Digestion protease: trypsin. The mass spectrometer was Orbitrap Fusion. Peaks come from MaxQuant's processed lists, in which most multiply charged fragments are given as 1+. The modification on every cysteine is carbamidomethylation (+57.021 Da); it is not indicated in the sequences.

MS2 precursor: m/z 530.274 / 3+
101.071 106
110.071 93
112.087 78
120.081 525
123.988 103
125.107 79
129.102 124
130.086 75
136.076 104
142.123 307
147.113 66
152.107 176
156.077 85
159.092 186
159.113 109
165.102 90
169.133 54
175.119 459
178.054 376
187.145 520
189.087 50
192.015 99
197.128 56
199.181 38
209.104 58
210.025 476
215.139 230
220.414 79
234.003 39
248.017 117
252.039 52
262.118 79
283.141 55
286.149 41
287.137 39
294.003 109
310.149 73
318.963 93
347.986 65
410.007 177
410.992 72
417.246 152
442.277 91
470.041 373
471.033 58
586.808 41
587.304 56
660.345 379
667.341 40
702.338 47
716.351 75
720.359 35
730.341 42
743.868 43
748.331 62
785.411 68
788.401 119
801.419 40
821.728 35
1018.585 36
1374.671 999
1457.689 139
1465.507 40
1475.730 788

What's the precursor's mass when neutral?
From (m/z − 1.00728) × 3 we get 1587.800 Da.

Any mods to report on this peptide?
None to report.

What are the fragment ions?
175.119 y1 +R; 417.246 y3 +LE; 660.345 y5 +GW; 788.401 y6 +Q; 586.808 y9^2 +REV; 1374.671 y11 +SD; 1475.730 y12 +T; 215.139 b2 +LT; 702.338 b6; 801.419 b7 +V; 286.149 y2-H2O; 287.137 y2-NH3; 1457.689 y12-H2O; 197.128 b2-H2O; 187.145 a2; 189.087 internal TS; 101.071 immonium Q; 112.087 immonium R-NH3; 159.092 immonium W

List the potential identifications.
{"LTSDREVQGWLER": "firm, 99%"}

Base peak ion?
The ion observed at m/z 1374.671 is y11. It represents the last 11 residues (SDREVQGWLER), charge 1+.

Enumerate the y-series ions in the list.
y1, y3, y5, y6, y9, y11 and y12.

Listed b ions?
b2, b6 and b7.